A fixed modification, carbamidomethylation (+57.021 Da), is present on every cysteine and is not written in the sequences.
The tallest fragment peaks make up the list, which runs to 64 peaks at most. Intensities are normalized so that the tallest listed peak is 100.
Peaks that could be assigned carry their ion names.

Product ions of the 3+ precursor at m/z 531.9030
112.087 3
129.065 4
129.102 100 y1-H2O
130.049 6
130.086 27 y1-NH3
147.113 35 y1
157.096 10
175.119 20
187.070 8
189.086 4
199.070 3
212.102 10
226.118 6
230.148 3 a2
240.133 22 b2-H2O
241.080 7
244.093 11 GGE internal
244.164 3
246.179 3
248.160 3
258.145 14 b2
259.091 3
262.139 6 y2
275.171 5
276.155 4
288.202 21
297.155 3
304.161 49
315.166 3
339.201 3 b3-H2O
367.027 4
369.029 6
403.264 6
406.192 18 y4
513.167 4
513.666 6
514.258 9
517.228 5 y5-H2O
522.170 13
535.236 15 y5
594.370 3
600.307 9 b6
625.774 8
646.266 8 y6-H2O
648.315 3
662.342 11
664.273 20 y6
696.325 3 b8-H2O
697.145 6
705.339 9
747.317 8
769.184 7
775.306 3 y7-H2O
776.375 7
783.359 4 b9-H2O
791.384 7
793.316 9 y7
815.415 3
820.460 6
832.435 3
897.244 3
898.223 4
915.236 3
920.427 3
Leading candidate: EKVGGEGGSEEEGSDK [almost certain]
Theoretical neutral mass: 1592.6802 Da
Precursor mass error: +4.4 ppm
Matched intensity: 50%
Backbone bonds with an ion: 8 of 15
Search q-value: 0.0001

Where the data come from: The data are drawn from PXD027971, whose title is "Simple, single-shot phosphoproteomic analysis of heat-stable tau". The study's record names Macaca mulatta and Rattus norvegicus. Sample details: material: dorsolateral prefrontal cortex; time: 28.6 years of age; age group: aged; extract: heat-stable fraction, total lysate (unenriched). Proteins were cut into peptides with trypsin. MS instrument: Q Exactive.